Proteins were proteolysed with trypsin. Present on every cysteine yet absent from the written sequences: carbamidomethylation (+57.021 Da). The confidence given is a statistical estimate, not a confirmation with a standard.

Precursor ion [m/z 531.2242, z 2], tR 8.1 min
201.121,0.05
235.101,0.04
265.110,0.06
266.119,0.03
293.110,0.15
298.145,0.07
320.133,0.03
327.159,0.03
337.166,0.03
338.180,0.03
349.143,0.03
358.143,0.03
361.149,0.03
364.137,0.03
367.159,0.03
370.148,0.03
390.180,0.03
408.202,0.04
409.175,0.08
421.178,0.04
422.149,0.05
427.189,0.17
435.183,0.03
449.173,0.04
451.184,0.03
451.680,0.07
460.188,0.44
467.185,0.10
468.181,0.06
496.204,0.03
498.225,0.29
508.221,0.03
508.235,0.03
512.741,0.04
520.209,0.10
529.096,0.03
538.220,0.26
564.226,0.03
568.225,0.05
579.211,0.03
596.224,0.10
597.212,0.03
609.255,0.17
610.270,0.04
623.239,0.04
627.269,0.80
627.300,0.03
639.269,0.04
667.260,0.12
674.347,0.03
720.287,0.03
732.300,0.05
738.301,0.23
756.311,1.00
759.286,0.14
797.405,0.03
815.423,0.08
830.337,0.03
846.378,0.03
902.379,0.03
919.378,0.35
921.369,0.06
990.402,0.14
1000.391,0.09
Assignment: AAYEEAEHAA 99%
PTMs: none; Elemental formula: C45H64N12O18; Theoretical neutral mass: 1060.4462 Da; Mass error: -11.6 ppm; Intensity explained: 63%; Bonds covered: 8 of 9; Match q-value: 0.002; Observed mass: 1060.434 Da; Cleavage: one end was not made by the enzyme
Peaks accounted for:
293.110,internal YE
298.145,y3
409.175,y4-H2O
422.149,internal YEE
427.189,y4
435.183,b4
451.184,b8^2
460.188,y8^2
467.185,internal EAEH
498.225,y5
564.226,b5
609.255,y6-H2O
627.269,y6
738.301,y7-H2O
756.311,y7
919.378,y8
990.402,y9